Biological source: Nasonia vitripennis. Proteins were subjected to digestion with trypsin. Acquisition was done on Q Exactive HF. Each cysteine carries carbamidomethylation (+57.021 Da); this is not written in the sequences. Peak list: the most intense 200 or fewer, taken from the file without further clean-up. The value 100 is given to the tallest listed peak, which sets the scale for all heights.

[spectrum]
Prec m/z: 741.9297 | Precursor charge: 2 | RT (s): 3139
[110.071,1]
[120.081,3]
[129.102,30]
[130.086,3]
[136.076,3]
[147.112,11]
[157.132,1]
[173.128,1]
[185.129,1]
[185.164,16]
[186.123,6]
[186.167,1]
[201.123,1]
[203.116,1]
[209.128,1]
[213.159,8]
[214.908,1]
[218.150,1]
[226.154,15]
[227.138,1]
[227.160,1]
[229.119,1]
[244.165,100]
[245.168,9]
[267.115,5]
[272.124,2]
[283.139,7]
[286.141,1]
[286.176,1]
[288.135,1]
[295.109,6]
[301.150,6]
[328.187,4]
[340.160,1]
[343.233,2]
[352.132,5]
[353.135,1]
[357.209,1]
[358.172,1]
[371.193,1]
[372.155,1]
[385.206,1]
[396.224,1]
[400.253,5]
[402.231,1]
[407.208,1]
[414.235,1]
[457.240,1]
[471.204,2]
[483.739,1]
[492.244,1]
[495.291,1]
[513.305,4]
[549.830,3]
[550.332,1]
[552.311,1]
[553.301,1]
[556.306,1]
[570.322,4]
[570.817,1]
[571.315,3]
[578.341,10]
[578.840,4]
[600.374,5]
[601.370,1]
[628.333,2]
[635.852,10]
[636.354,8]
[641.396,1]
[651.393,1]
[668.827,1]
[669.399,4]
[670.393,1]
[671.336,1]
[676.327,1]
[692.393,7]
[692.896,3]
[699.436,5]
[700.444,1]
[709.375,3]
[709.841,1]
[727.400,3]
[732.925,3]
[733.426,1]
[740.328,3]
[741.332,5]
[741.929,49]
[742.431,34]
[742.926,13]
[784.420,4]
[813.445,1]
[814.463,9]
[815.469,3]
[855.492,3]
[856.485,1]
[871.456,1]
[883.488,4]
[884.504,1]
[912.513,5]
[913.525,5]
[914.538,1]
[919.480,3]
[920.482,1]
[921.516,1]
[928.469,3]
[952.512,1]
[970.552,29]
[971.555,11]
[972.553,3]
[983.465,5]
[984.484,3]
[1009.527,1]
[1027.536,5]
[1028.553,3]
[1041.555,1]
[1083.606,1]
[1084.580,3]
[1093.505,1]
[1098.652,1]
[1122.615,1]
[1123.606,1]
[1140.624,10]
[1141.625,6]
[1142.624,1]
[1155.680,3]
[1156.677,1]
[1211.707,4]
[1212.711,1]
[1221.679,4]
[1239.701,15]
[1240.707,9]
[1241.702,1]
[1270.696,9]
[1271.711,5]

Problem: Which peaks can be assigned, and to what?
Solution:
147.112  y1
244.165  y2
343.233  y3
400.253  y4
600.374  y6
699.436  y7
814.463  y8
970.552  y10
1098.652  y11
549.830  y11^2
1155.680  y12
578.341  y12^2
1270.696  y13
635.852  y13^2
692.393  y14^2
213.159  b2
328.187  b3
385.206  b4
513.305  b5
570.322  b6
669.399  b7
784.420  b8
883.488  b9
1083.606  b11
1140.624  b12
570.817  b12^2
1239.701  b13
129.102  y1-H2O
130.086  y1-NH3
226.154  y2-H2O
227.138  y2-NH3
495.291  b5-H2O
552.311  b6-H2O
553.301  b6-NH3
952.512  b10-H2O
1122.615  b12-H2O
1123.606  b12-NH3
1221.679  b13-H2O
185.164  a2
641.396  a7
855.492  a9
732.925  parent-H2O^2
741.929  parent^2
173.128  int(SL-CO)
186.123  int(GK)
201.123  int(SL)
229.119  int(LD)
272.124  int(GVD)
286.141  int(LDG)
301.150  int(DGK)
358.172  int(DGKG)
371.193  int(GVDV)
414.235  int(LDGK)
186.167  a2 M+1
227.160  y2-H2O M+1
245.168  y2 M+1
550.332  y11^2 M+1
578.840  y12^2 M+1
636.354  y13^2 M+1
692.896  y14^2 M+1
700.444  y7 M+1
733.426  parent-H2O^2 M+1
742.431  parent^2 M+1
742.926  parent^2 M+2
815.469  y8 M+1
971.555  y10 M+1
972.553  y10 M+2
1141.625  b12 M+1
1142.624  b12 M+2
1156.677  y12 M+1
1240.707  b13 M+1
1241.702  b13 M+2

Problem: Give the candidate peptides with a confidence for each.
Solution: VLDGKGVDVSLGVPK (99%)

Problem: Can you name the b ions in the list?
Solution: b2, b3, b4, b5, b6, b7, b8, b9, b11, b12 and b13.